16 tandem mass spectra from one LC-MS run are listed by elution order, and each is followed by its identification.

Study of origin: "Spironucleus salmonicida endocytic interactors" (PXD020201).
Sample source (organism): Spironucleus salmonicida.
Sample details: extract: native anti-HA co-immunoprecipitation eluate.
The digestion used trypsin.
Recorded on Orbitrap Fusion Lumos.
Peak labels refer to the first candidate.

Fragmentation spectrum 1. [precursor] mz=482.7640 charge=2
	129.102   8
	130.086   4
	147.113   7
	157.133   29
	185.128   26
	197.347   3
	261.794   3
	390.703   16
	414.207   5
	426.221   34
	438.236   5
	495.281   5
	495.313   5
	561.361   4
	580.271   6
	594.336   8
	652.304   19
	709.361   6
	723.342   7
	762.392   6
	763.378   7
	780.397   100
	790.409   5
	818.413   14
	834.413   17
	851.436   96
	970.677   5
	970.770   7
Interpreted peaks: [(147.113, "y1"), (438.236, "y3"), (594.336, "y4"), (709.361, "y5"), (780.397, "y6"), (390.703, "y6²⁺"), (851.436, "y7"), (426.221, "y7²⁺"), (185.128, "b2"), (818.413, "b7"), (129.102, "y1-H2O"), (130.086, "y1-NH3"), (762.392, "y6-H2O"), (763.378, "y6-NH3"), (834.413, "y7-NH3"), (157.133, "a2"), (414.207, "int. AADR")]
Proposed peptide: IAADRYQK - firm, 98%
Precursor error: -0.3 ppm | Intensity explained: 85% | Bond coverage: 6 of 7 | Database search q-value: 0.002

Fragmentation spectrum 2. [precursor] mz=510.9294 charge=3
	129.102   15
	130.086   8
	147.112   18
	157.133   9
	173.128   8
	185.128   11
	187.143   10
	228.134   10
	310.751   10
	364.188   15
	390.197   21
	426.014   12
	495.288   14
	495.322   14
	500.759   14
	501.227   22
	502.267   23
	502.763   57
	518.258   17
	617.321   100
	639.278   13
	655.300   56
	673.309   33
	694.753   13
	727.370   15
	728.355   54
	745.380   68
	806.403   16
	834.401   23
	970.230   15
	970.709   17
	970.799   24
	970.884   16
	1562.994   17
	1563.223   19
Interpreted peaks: [(147.112, "y1"), (390.197, "y3"), (518.258, "y4"), (617.321, "y5"), (745.380, "y6"), (673.309, "b6"), (129.102, "y1-H2O"), (130.086, "y1-NH3"), (501.227, "y4-NH3"), (727.370, "y6-H2O"), (728.355, "y6-NH3"), (364.188, "y6-H2O²⁺"), (655.300, "b6-H2O"), (228.134, "int. QV")]
Proposed peptide: QKDAETLQVQNEK - firm, 99%
Precursor error: -1.4 ppm | Intensity explained: 56% | Bond coverage: 6 of 12 | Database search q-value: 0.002

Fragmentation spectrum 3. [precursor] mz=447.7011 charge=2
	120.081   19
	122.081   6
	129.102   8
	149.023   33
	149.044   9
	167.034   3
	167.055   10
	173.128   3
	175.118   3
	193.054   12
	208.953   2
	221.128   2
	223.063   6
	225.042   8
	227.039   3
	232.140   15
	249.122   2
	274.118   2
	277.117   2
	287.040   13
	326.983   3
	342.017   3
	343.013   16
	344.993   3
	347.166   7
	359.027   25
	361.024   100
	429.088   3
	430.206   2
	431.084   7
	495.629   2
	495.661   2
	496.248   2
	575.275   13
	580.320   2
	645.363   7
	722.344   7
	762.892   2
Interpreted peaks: [(175.118, "y1"), (232.140, "y2"), (347.166, "y3"), (575.275, "y5"), (722.344, "y6"), (120.081, "immonium F")]
Proposed peptide: GDFEVDGR - good, 85% / something unlisted - speculative, 15%
Precursor error: -0.3 ppm | Intensity explained: 17% | Bond coverage: 5 of 7 | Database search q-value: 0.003

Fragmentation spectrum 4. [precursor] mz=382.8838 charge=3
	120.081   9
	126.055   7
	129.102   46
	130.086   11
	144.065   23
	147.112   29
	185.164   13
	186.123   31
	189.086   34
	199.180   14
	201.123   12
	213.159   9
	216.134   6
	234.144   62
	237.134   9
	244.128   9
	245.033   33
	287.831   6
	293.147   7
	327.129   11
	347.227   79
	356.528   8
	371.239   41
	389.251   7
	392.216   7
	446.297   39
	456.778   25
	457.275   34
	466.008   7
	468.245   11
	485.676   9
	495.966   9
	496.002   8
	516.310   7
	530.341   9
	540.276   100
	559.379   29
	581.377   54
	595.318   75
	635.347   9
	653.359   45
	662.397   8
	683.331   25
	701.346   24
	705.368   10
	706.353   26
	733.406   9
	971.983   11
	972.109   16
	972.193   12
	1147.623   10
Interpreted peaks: [(147.112, "y1"), (234.144, "y2"), (347.227, "y3"), (446.297, "y4"), (559.379, "y5"), (516.310, "y9²⁺"), (701.346, "b6"), (129.102, "y1-H2O"), (130.086, "y1-NH3"), (216.134, "y2-H2O"), (456.778, "y8-H2O²⁺"), (457.275, "y8-NH3²⁺"), (327.129, "b3-H2O"), (683.331, "b6-H2O"), (189.086, "a2")]
Proposed peptide: DTQDKLVLSK - firm, 99%
Precursor error: +0.3 ppm | Intensity explained: 40% | Bond coverage: 6 of 9 | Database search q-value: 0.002

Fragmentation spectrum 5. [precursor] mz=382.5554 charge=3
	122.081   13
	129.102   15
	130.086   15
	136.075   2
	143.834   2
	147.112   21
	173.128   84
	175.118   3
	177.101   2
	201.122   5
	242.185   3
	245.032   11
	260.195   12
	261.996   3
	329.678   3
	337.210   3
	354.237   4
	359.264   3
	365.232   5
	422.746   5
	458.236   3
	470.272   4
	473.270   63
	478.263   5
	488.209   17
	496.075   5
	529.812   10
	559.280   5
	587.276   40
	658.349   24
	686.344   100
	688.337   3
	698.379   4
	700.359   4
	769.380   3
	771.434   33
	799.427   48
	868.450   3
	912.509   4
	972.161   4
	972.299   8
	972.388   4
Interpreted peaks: [(147.112, "y1"), (260.195, "y2"), (359.264, "y3"), (365.232, "y6²⁺"), (422.746, "y7²⁺"), (473.270, "y8²⁺"), (529.812, "y9²⁺"), (201.122, "b2"), (129.102, "y1-H2O"), (130.086, "y1-NH3"), (242.185, "y2-H2O"), (769.380, "b7-H2O"), (868.450, "b8-H2O"), (173.128, "a2"), (470.272, "int. RDVV"), (488.209, "int. TDRD")]
Proposed peptide: SLTDRDVVIK - firm, 99%
Precursor error: -0.7 ppm | Intensity explained: 44% | Bond coverage: 7 of 9 | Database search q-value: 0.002

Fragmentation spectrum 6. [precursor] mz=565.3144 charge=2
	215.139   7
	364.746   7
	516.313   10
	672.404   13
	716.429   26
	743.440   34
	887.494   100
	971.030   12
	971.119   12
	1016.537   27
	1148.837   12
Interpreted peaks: [(516.313, "y4"), (716.429, "y6"), (887.494, "y8"), (1016.537, "y9"), (215.139, "a2")]
Proposed peptide: LEGNSIIVER - good, 90%
Precursor error: +0.3 ppm | Intensity explained: 66% | Bond coverage: 4 of 9 | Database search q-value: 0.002

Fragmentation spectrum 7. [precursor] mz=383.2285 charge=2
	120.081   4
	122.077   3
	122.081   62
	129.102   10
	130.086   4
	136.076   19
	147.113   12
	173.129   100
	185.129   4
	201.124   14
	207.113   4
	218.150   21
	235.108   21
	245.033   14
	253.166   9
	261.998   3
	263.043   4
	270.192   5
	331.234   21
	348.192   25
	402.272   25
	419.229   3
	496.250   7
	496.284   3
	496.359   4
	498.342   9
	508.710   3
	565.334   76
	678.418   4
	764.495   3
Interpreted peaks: [(147.113, "y1"), (218.150, "y2"), (331.234, "y3"), (402.272, "y4"), (565.334, "y5"), (678.418, "y6"), (201.124, "b2"), (129.102, "y1-H2O"), (130.086, "y1-NH3"), (173.129, "a2"), (185.129, "int. AL"), (207.113, "int. YA-CO"), (235.108, "int. YA"), (348.192, "int. LYA"), (419.229, "int. YALA"), (136.076, "immonium Y")]
Proposed peptide: SLYALAK - good, 95%
Precursor error: -1.0 ppm | Intensity explained: 73% | Bond coverage: 6 of 6 | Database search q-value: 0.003

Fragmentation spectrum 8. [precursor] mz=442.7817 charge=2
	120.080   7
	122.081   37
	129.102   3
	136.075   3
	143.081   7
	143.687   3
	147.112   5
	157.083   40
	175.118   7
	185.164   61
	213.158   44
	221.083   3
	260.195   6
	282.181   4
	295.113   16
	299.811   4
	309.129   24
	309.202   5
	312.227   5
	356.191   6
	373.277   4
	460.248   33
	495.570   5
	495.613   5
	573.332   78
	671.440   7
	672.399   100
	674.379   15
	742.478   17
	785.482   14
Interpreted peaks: [(175.118, "y1"), (460.248, "y4"), (573.332, "y5"), (672.399, "y6"), (785.482, "y7"), (213.158, "b2"), (312.227, "b3"), (356.191, "y3-NH3"), (185.164, "a2")]
Proposed peptide: VIVLSPTR - good, 85% / VLVLSPTR - speculative, 5%
Mass alone cannot separate the I and L versions.
Precursor error: -0.3 ppm | Intensity explained: 61% | Bond coverage: 5 of 7

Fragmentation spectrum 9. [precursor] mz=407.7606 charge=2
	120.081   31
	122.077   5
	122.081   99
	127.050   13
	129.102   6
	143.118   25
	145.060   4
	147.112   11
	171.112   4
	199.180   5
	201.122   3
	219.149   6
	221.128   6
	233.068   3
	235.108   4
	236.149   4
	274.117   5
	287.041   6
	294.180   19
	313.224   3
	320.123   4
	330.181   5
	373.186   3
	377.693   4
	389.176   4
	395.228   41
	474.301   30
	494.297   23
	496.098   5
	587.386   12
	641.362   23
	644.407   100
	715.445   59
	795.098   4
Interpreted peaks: [(474.301, "y4"), (587.386, "y5"), (644.407, "y6"), (715.445, "y7"), (171.112, "b2"), (143.118, "a2")]
Proposed peptide: VAGISLVR - good, 85% / something unlisted - speculative, 15%
Precursor error: -0.7 ppm | Intensity explained: 40% | Bond coverage: 4 of 7 | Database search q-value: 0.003

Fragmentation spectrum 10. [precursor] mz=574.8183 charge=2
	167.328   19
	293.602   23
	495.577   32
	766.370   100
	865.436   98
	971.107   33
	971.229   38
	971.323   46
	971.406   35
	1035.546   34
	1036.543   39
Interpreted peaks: [(766.370, "y7"), (865.436, "y8"), (1035.546, "y10"), (1036.543, "y10 isotope")]
Proposed peptide: LGIVTNAGFEK - good, 90%
Precursor error: -1.5 ppm | Intensity explained: 54% | Bond coverage: 3 of 10 | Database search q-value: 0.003

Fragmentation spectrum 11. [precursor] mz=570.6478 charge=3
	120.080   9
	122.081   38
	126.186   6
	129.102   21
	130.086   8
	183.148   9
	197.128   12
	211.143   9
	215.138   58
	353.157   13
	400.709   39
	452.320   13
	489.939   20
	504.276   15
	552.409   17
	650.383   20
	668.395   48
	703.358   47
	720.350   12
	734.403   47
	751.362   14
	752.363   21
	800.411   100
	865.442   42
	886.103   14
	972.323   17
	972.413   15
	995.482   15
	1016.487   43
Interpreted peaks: [(703.358, "y6"), (800.411, "y7"), (400.709, "y7²⁺"), (1016.487, "y9"), (734.403, "y13²⁺"), (489.939, "y13³⁺"), (129.102, "y1-H2O"), (130.086, "y1-NH3"), (215.138, "a2"), (183.148, "int. LP-CO"), (211.143, "int. LP"), (452.320, "int. LPLK"), (668.395, "int. PLKISE")]
Proposed peptide: ELPLKISEPGEQLEK - good, 90%
Precursor error: -1.8 ppm | Intensity explained: 62% | Bond coverage: 4 of 14 | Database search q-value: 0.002

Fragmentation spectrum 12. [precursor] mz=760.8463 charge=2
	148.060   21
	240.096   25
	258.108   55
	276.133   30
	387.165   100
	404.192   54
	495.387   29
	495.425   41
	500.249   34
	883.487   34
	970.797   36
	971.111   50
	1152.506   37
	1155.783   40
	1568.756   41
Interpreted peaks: [(148.060, "y1"), (276.133, "b2"), (404.192, "b3"), (258.108, "y2-H2O"), (387.165, "b3-NH3"), (500.249, "b4-NH3")]
Proposed peptide: QFQLLDENQEQE - good, 90%
Precursor error: -0.7 ppm | Intensity explained: 47% | Bond coverage: 3 of 11 | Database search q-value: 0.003

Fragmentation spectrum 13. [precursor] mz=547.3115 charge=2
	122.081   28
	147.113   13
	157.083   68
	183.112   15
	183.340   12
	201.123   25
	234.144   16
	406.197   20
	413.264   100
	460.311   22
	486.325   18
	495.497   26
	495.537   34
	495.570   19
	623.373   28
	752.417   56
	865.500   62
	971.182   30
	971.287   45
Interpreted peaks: [(147.113, "y1"), (234.144, "y2"), (460.311, "y4"), (623.373, "y5"), (752.417, "y6"), (865.500, "y7"), (201.123, "a2"), (406.197, "int. IEY")]
Proposed peptide: EVIEYLISK - firm, 99%
Precursor error: +1.6 ppm | Intensity explained: 38% | Bond coverage: 6 of 8 | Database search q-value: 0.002

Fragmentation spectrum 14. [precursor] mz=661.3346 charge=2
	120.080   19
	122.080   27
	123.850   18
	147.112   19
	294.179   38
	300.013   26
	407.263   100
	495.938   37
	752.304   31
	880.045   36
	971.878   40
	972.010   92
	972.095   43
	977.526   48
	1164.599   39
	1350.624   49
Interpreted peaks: [(147.112, "y1"), (294.179, "y2"), (407.263, "y3"), (977.526, "y8"), (120.080, "immonium F")]
Proposed peptide: ASGEDDQLVLFK - good, 90%
Precursor error: -1.1 ppm | Intensity explained: 34% | Bond coverage: 4 of 11 | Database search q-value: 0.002

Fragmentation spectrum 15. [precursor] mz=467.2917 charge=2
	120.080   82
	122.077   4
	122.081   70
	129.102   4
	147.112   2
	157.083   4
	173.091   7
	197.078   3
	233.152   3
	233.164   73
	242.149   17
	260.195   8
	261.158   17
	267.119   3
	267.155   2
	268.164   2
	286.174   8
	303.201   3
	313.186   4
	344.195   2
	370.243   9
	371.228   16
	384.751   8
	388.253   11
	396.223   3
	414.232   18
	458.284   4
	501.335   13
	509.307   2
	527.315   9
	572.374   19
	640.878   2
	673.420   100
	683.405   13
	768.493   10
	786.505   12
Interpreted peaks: [(147.112, "y1"), (260.195, "y2"), (388.253, "y3"), (501.335, "y4"), (572.374, "y5"), (673.420, "y6"), (786.505, "y7"), (261.158, "b2"), (129.102, "y1-H2O"), (370.243, "y3-H2O"), (371.228, "y3-NH3"), (768.493, "y7-H2O"), (384.751, "y7-H2O²⁺"), (344.195, "b3-H2O"), (233.164, "a2"), (458.284, "precursor-H2O²⁺"), (173.091, "int. TA"), (242.149, "int. LQ"), (268.164, "int. LTA-H2O"), (286.174, "int. LTA"), (313.186, "int. ALQ"), (414.232, "int. TALQ"), (120.080, "immonium F")]
Proposed peptide: FLTALQLK - firm, 99%
Precursor error: -0.7 ppm | Intensity explained: 79% | Bond coverage: 7 of 7 | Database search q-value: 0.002

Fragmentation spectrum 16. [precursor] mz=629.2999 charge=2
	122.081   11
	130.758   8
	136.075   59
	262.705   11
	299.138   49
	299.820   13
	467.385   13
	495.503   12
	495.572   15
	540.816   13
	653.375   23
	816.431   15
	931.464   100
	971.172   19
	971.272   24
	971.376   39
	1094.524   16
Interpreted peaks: [(653.375, "y5"), (816.431, "y6"), (931.464, "y7"), (1094.524, "y8"), (299.138, "a2"), (136.075, "immonium Y")]
Proposed peptide: YYDYFLFAR - good, 95%
Precursor error: -1.1 ppm | Intensity explained: 59% | Bond coverage: 4 of 8 | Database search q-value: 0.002